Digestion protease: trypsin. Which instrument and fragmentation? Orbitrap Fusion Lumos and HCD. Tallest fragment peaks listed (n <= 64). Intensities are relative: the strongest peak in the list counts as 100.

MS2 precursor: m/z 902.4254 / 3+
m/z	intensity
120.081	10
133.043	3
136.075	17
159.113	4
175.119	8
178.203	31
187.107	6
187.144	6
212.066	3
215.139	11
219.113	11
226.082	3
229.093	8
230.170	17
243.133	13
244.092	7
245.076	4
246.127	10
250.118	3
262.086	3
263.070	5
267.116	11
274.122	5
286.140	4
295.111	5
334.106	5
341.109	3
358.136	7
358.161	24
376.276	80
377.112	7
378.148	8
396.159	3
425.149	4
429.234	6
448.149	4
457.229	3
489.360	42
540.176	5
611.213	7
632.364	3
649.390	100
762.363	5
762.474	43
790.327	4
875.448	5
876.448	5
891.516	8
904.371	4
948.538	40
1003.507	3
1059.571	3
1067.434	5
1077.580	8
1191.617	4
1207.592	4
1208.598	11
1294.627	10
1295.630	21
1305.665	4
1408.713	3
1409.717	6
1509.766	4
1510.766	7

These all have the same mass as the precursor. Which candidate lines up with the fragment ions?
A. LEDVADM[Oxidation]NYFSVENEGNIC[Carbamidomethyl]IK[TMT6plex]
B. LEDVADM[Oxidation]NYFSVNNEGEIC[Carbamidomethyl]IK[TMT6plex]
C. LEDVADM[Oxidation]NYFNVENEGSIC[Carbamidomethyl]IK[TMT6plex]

It's B: LEDVADM[Oxidation]NYFSVNNEGEIC[Carbamidomethyl]IK[TMT6plex]. Totals of matched b and y ions: 11 for A, 15 for B and 10 for C.

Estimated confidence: firm
Labelled peaks:
* 649.390 = y3
* 376.276 = y1
* 762.474 = y4
* 489.360 = y2
* 948.538 = y6
* 358.161 = b3
* 136.075 = immonium Y
* 230.170 = tag ion
* 243.133 = b2
* 215.139 = a2
* 120.081 = immonium F
* 246.127 = int(IC[Carbamidomethyl]-28)
* 891.516 = y5
* 229.093 = int(NN)
* 1077.580 = y7
* 377.112 = int(DM[Oxidation]N)
* 244.092 = int(NE)
* 358.136 = int(NNE)
* 187.107 = int(SV)
* 429.234 = a4
* 274.122 = int(IC[Carbamidomethyl])
* 540.176 = int(DM[Oxidation]NY)
* 1067.434 = b9
* 334.106 = int(ADM[Oxidation])
* 263.070 = int(DM[Oxidation])
* 286.140 = int(DVA)
* 1305.665 = y9
* 1191.617 = y8
* 425.149 = int(M[Oxidation]NY)
* 245.076 = int(ED)
* 448.149 = int(ADM[Oxidation]N)
* 159.113 = int(SV-28)
* 904.371 = b8
* 790.327 = b7
* 1059.571 = y7-18
* 226.082 = int(NE-18)
* 133.043 = immonium C(cam)
* 457.229 = b4
* 262.086 = int(M[Oxidation]N)
* 632.364 = y3-17